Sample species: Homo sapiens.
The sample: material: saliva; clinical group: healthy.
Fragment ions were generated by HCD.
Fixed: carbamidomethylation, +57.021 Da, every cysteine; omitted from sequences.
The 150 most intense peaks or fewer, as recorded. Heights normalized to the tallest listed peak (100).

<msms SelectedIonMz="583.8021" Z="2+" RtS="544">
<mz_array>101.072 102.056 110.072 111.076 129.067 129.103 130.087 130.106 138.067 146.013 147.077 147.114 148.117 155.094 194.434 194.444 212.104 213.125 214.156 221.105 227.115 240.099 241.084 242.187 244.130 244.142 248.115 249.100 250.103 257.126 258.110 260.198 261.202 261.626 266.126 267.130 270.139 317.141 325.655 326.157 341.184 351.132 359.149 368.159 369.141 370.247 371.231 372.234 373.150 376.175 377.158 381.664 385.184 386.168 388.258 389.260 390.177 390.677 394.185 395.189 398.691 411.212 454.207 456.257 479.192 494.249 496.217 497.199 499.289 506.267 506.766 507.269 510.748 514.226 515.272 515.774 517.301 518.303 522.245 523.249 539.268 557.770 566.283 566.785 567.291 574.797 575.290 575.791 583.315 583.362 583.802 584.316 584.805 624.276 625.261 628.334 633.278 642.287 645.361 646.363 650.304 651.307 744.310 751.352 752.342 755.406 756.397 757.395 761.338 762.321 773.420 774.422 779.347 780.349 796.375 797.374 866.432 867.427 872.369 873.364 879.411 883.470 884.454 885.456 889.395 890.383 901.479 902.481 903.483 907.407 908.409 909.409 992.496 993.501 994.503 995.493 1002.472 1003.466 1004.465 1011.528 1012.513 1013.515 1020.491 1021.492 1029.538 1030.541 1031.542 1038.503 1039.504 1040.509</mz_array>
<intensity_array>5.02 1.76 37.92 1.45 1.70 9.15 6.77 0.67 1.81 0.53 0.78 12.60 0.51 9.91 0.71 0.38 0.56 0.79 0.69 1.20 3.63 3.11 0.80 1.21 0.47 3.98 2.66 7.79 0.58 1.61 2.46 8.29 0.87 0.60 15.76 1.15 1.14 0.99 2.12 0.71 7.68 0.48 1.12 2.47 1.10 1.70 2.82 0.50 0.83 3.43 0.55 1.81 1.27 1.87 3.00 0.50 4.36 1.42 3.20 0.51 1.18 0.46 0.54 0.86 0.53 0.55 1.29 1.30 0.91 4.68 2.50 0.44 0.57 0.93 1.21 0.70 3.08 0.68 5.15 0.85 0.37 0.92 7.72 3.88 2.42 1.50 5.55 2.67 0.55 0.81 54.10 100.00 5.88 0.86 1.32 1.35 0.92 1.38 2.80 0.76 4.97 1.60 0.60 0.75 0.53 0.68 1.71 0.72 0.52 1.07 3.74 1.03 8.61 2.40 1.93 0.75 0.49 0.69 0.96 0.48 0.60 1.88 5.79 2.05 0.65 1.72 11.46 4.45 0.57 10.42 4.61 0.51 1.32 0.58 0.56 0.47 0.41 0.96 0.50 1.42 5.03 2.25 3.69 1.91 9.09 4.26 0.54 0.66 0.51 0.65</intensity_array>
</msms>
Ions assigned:
y1: 147.114
y2: 260.198
y3: 388.258
y4: 517.301
y5: 645.361
y6: 773.420
y7: 901.479
y8: 1029.538
y8²⁺: 515.272
b2: 266.126
b3: 394.185
b4: 522.245
b4²⁺: 261.626
b5: 650.304
b5²⁺: 325.655
b6: 779.347
b6²⁺: 390.177
b7: 907.407
b7²⁺: 454.207
b8: 1020.491
b8²⁺: 510.748
y1-H2O: 129.103
y1-NH3: 130.087
y2-H2O: 242.187
y3-H2O: 370.247
y3-NH3: 371.231
y4-H2O: 499.289
y5-NH3: 628.334
y6-NH3: 756.397
y7-NH3: 884.454
y8-NH3: 1012.513
b2-H2O: 248.115
b2-NH3: 249.100
b3-H2O: 376.175
b3-NH3: 377.158
b5-NH3: 633.278
b5-NH3²⁺: 317.141
b6-H2O: 761.338
b6-NH3: 762.321
b6-NH3²⁺: 381.664
b7-H2O: 889.395
b7-NH3: 890.383
b8-H2O: 1002.472
b8-NH3: 1003.466
a4: 494.249
a6: 751.352
a7: 879.411
a8: 992.496
precursor-H2O²⁺: 574.797
precursor-NH3²⁺: 575.290
precursor²⁺: 583.802
internal QQ: 257.126
internal QQ(deam): 258.110
internal QQQ: 385.184
internal QQQ(deam): 386.168
internal QQQQ(deam): 514.226
imm. Q: 101.072
imm. H: 110.072
imm. H M+1: 111.076
y1-H2O M+1: 130.106
y1 M+1: 148.117
b2-NH3 M+1: 250.103
y2 M+1: 261.202
b2 M+1: 267.130
b5²⁺ M+1: 326.157
y3-NH3 M+1: 372.234
y3 M+1: 389.260
b6²⁺ M+1: 390.677
b3 M+1: 395.189
y8²⁺ M+1: 515.774
y4 M+1: 518.303
b4 M+1: 523.249
precursor-NH3²⁺ M+1: 575.791
y5 M+1: 646.363
b5 M+1: 651.307
y6-NH3 M+1: 757.395
y6 M+1: 774.422
b6 M+1: 780.349
y7-NH3 M+1: 885.456
y7 M+1: 902.481
y7 M+2: 903.483
b7 M+1: 908.409
b7 M+2: 909.409
a8 M+1: 993.501
a8 M+2: 994.503
b8-NH3 M+1: 1004.465
y8-NH3 M+1: 1013.515
b8 M+1: 1021.492
y8 M+1: 1030.541
y8 M+2: 1031.542
Top hit: HQQQQQ(deam)QIK (very high, 99%)
Formula: C48H79N17O17 | Error: +4.8 ppm | Intensity explained: 63% | Cleavages seen: 8 of 8 | Source protein: CXXC-type zinc finger protein 1 (CXXC1, Q9P0U4) | Protein positions: 155-163 | Neutral mass: 1165.590 Da